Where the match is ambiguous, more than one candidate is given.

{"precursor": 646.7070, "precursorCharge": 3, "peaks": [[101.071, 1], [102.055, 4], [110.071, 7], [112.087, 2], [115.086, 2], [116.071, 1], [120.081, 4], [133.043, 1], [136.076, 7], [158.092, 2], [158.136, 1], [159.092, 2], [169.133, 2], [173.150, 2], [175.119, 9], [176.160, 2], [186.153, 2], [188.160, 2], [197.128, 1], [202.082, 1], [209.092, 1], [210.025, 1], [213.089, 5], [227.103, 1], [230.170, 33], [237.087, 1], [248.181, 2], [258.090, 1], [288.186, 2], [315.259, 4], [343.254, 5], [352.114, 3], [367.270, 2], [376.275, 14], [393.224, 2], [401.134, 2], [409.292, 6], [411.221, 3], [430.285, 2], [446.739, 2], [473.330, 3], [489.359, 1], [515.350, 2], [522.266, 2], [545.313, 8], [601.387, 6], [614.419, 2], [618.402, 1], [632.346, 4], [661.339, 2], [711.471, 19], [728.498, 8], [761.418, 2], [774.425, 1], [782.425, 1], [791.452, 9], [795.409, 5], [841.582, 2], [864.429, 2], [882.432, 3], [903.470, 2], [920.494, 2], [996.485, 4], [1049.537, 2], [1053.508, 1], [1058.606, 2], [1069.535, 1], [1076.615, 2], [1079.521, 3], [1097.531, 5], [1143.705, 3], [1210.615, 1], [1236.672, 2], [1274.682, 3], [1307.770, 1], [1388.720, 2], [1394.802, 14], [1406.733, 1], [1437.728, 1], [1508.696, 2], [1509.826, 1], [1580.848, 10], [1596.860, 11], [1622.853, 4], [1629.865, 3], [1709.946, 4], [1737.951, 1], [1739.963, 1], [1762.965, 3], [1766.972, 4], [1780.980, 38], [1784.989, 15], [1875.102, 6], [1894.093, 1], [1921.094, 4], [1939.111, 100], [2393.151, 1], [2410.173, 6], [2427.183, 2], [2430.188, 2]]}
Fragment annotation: 230.170 -> cleaved tag, 711.471 -> y4-NH3, 376.275 -> y1, 545.313 -> b3, 728.498 -> y4, 136.076 -> imm. Y, 1097.531 -> b8, 343.254 -> b1, 795.409 -> b5, 315.259 -> a1, 632.346 -> b4, 996.485 -> b7, 1079.521 -> b8-H2O, 882.432 -> b6, 1143.705 -> y8, 841.582 -> y5, 515.350 -> y2-NH3, 864.429 -> b6-H2O, 614.419 -> y3-NH3, 112.087 -> imm. R-NH3, 1388.720 -> b11-H2O, 430.285 -> b2, 1406.733 -> b11, 1210.615 -> b9, 1069.535 -> a8
Possible identities: {"[+229.1629]-LSDSYSNTLPVRK[+229.1629]": "confident, 99%"}
PTMs: a TMT 6/10/11-plex tag on the N-terminus and a TMT 6/10/11-plex tag on K13
Chemical formula: C80[13C]8H146N20[15N]2O26
Explained intensity: 28%
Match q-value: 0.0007
Protein match: BAR/IMD domain-containing adapter protein 2 (BAIAP2, Q9UQB8)
Location: 333-345
Measured neutral mass: 1937.099 Da

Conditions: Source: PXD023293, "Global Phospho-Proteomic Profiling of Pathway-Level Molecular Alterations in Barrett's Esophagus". Sample species: Homo sapiens. The sample: material: esophageal biopsy; multiplexed: Barrett's esophagus, paired adjacent normal and non-Barrett's control biopsies. The protease used was trypsin. Instrument for these spectra: Q Exactive HF-X. Where isotope peaks gave a fragment's charge, it was converted to its singly charged m/z.